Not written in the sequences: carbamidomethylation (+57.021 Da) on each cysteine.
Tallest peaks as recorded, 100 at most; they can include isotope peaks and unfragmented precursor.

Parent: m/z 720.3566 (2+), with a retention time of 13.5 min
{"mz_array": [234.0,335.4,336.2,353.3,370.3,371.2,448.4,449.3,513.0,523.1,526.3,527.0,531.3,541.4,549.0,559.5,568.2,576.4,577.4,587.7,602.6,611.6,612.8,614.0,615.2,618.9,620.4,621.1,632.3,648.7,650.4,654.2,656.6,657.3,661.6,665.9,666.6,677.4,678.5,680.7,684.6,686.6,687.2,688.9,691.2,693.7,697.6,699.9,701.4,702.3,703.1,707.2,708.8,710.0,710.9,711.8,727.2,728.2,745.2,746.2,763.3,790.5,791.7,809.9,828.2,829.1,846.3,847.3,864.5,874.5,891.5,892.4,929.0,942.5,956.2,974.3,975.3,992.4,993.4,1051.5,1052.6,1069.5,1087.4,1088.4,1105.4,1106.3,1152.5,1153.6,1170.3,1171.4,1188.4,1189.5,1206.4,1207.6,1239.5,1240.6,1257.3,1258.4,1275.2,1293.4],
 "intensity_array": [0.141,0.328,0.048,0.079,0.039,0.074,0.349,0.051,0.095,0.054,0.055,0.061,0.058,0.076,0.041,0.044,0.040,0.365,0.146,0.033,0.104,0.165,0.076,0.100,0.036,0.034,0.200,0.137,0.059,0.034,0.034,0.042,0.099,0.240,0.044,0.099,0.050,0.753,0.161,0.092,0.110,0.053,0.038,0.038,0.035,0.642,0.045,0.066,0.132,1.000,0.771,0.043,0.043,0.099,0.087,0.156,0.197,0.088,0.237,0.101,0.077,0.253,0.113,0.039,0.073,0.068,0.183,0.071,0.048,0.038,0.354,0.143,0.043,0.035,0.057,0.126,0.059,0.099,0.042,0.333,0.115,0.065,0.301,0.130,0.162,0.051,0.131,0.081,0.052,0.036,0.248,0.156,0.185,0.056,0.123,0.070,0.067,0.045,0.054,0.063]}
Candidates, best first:
1. EASTCTLTQLTSK	99%
Mods: only the fixed ones
Chemical formula: C58H102N16O24S
Monoisotopic mass: 1438.6974 Da
Mass error: +0.9 ppm
Explained intensity: 35%
Bonds covered: 9 of 12
Source protein: Small ribosomal subunit protein eS1 (RPS1, A0A168H8V6)
Location: 175-187
Measured neutral mass: 1438.699 Da
Order not fixed by the main ion series: E1-A2, T11-K13
Peak identities:
- 335.4: y3
- 448.4: y4
- 576.4: y5
- 677.4: y6
- 790.5: y7
- 891.5: y8
- 1051.5: y9
- 526.3: y9^2
- 1152.5: y10
- 1239.5: y11
- 620.4: y11^2
- 650.4: b6
- 763.3: b7
- 864.5: b8
- 992.4: b9
- 874.5: y8-NH3
- 371.2: b4-H2O
- 531.3: b5-H2O
- 632.3: b6-H2O
- 449.3: y4+i
- 577.4: y5+i
- 678.5: y6+i
- 791.7: y7+i
- 892.4: y8+i
- 993.4: b9+i
- 1052.6: y9+i
- 1153.6: y10+i
- 1240.6: y11+i

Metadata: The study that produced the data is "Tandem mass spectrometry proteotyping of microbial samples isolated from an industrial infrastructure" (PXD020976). Cleaved with trypsin. The instrument in this experiment was LTQ Orbitrap. Expect fragment mass errors of up to 0.5 m/z.